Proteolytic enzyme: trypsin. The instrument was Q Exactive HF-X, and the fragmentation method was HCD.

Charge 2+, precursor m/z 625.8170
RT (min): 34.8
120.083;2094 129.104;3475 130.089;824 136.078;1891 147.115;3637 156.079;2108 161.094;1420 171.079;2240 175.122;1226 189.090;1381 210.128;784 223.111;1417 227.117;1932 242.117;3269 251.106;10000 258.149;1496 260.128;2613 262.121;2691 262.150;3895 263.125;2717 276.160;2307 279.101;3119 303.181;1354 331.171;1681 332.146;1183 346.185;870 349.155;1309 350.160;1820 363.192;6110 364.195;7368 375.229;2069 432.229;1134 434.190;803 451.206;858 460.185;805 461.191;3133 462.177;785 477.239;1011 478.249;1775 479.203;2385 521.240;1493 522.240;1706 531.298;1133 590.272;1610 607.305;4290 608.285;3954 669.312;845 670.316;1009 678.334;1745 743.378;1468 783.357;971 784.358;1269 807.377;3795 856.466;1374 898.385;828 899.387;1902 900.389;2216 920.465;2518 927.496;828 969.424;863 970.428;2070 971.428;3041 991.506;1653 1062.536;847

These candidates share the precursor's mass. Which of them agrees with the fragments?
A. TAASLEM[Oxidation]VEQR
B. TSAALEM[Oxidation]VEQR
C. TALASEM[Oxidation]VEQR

Choose B, TSAALEM[Oxidation]VEQR.

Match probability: 0.99
Annotated peaks:
175.12 → y1
303.18 → y2
432.23 → y3
531.30 → y4
678.33 → y5
807.38 → y6
920.47 → y7
991.51 → y8
1062.54 → y9
189.09 → b2
260.13 → b3
331.17 → b4
743.38 → y6-CH4SO
856.47 → y7-CH4SO
171.08 → b2-H2O
242.12 → b3-H2O
161.09 → a2